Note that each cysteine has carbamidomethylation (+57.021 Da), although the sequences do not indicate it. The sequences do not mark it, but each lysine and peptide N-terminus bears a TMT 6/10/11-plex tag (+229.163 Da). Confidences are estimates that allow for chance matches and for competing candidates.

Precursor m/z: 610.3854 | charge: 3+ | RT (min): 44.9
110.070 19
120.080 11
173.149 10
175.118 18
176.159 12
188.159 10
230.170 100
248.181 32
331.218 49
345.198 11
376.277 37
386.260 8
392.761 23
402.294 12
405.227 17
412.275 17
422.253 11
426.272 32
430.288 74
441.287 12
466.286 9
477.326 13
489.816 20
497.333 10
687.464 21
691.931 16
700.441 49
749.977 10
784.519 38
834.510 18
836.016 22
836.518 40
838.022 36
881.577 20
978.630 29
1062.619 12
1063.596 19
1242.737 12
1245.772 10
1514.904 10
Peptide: TVPPARPPPPLTK
Confidence: 99%
Molecular formula: C80[13C]8H147N19[15N]2O20; Precursor mass error: +0.2 ppm; Explained intensity: 66%; Backbone bonds with an ion: 8 of 12; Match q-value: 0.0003; Observed mass: 1828.134 Da; Specificity: one end was not made by the enzyme
Fragment ions: 376.277 -> y1; 477.326 -> y2; 687.464 -> y4; 784.519 -> y5; 392.761 -> y5²⁺; 881.577 -> y6; 441.287 -> y6²⁺; 978.630 -> y7; 489.816 -> y7²⁺; 700.441 -> y11²⁺; 749.977 -> y12²⁺; 331.218 -> b1; 430.288 -> b2; 426.272 -> b6²⁺; 691.931 -> y11-NH3²⁺; 412.275 -> b2-H2O; 834.510 -> b6-NH3; 466.286 -> b7-NH3²⁺; 402.294 -> a2; 422.253 -> int PPAR; 230.170 -> tag ion

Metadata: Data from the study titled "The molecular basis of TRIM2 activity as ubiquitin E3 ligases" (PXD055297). Species listed for the study: Homo sapiens and Mus musculus. Sample details: method: TMT isobaric labelling, high pH reversed-phase fractionation, nanoLC-MS/MS DDA; fraction: fraction 3. The digesting enzyme was trypsin. Fragmentation was carried out by HCD.